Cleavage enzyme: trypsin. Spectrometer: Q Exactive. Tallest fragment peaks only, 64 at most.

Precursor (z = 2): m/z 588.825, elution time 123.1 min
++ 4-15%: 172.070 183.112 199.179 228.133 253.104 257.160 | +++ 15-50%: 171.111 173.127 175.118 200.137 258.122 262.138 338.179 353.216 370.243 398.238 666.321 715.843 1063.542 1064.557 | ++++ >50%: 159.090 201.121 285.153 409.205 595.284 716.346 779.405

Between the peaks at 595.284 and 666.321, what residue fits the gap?
For a gap of 71.037, the match is alanine (A), with residue mass 71.037.

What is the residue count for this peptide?
The peptide is 10 residues long.

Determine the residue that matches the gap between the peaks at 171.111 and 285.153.
Taking the difference yields 114.042, in agreement with asparagine (N), residue mass 114.043.

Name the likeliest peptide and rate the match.
IGNILAWFDK
Estimated confidence: 99%

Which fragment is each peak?
imm W (159.09), b2 (171.11), GN internal (172.07), NI-CO internal (200.14), NI internal (228.13), a3 (257.16), AW internal (258.12), y2 (262.14), b3 (285.15), a4 (370.24), b4 (398.24), y3 (409.21), y4 (595.28), y5 (666.32), y6 (779.41), y9 (1063.54)

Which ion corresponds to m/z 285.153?
The peak at m/z 285.153 is the ion b3, which here means the first 3 residues (IGN), charge 1+.